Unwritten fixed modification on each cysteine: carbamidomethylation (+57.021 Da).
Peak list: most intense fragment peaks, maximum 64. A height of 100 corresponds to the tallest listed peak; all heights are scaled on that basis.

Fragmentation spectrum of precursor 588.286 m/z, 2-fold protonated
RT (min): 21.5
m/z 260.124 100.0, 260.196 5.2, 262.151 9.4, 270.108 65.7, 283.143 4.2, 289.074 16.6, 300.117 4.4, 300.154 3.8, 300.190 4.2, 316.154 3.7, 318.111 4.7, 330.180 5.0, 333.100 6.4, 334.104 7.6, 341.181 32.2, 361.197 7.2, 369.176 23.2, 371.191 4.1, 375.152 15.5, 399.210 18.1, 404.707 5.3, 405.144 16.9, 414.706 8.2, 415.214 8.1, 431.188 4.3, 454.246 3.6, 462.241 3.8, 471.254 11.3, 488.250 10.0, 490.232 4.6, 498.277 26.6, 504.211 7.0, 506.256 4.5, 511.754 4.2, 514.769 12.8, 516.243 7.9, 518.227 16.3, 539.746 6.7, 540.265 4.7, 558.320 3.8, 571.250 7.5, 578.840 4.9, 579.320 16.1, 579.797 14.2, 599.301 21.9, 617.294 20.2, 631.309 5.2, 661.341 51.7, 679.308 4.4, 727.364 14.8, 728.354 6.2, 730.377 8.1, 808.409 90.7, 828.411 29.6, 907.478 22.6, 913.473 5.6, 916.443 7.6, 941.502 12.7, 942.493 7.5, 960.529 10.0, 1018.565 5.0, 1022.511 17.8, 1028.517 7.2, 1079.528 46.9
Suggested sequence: VLSDMAIADPSG - almost certain
Modifications: none
Explained intensity: 17%
Bond coverage: 6 of 11
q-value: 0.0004
Protein match: Large ribosomal subunit protein bL20 (rplT, Q1D6E1)
Organism: Myxococcus xanthus
Residues the ladder does not order: V1-S3, M5-A6, P10-G12
Marked peaks: 260.124 y3; 300.190 b3; 375.152 y4; 415.214 b4; 617.294 b6; 730.377 b7; 916.443 b9

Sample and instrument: The sample was taken from Myxococcus xanthus. Sample details: material: cells; treatment: biotin 100 µM and cephalexin 35 µg/ml; time: 4 h; medium: 1% CTT liquid medium; extract: streptavidin enrichment of biotinylated proteins, on-bead tryptic digest. Cleavage enzyme: trypsin. The peptide ions were fragmented by HCD; the mass spectrometer was Orbitrap Exploris 480.